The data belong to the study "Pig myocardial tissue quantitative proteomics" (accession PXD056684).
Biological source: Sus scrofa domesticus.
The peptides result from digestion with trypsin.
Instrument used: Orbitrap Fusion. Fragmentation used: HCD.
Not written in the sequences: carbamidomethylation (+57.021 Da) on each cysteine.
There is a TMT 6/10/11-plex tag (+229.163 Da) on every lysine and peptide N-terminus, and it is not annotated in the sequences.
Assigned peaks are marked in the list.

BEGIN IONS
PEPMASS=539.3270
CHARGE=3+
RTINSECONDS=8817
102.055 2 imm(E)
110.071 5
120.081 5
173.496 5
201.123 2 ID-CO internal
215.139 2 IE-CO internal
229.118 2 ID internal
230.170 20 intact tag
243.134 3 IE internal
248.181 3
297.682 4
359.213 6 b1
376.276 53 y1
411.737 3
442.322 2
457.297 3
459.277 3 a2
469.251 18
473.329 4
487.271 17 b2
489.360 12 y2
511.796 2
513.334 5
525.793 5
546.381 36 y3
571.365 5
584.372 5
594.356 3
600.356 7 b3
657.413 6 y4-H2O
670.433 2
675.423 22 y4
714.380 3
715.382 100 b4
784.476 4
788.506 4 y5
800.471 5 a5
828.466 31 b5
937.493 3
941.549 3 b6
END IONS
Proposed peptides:
  EQIDIIEGIK (99%)
Chemical formula: C67[13C]8H128N14[15N]2O22
Monoisotopic mass: 1614.9598 Da
Mass error: -0.4 ppm
Bonds covered: 9 of 9
Measured neutral mass: 1614.959 Da
Order taken from the database: none
Likely co-fragmented peptide: AVGHLDDLPGALSALSDLHAHK (5+, m/z 539.90): b3 = 457.30, y2 = 513.33, y3 = 584.37, b4 = 594.36, b7 = 937.49